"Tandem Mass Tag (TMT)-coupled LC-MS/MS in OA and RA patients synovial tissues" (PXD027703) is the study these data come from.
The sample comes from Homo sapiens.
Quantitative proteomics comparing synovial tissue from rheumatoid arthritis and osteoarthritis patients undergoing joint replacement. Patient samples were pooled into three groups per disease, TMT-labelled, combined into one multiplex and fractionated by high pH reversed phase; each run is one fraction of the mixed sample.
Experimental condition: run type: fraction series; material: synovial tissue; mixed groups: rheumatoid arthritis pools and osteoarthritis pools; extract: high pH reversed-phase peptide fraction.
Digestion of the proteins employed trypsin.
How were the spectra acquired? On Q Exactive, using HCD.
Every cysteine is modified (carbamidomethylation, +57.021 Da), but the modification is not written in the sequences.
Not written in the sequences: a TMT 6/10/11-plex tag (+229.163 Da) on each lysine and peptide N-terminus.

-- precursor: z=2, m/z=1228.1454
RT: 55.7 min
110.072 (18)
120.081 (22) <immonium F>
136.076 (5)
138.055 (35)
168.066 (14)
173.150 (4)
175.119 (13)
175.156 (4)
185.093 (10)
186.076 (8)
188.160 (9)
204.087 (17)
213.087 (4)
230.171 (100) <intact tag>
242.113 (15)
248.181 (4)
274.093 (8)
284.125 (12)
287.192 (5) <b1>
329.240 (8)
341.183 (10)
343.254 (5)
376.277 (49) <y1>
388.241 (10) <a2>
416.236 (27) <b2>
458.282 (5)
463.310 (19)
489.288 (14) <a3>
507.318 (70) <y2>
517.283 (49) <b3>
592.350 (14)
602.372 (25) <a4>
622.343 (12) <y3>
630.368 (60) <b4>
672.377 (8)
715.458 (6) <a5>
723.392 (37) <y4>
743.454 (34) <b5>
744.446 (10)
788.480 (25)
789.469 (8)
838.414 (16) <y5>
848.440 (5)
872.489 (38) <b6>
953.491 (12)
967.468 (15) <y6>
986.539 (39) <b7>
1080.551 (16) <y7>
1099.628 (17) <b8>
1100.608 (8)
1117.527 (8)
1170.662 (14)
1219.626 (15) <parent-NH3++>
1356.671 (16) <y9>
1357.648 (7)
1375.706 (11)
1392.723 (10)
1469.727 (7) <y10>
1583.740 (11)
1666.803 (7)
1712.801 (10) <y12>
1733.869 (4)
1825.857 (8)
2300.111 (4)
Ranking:
  GETILENIEFLEDTDMK [99%]
Formula: C102[13C]8H177N21[15N]2O37S; Error: +6.4 ppm; Cleavages seen: 15 of 16; From protein: Vascular cell adhesion protein 1 (VCAM1, P19320); Residues: 443-459; Measured neutral mass: 2454.276 Da; Order taken from the database: E9-F10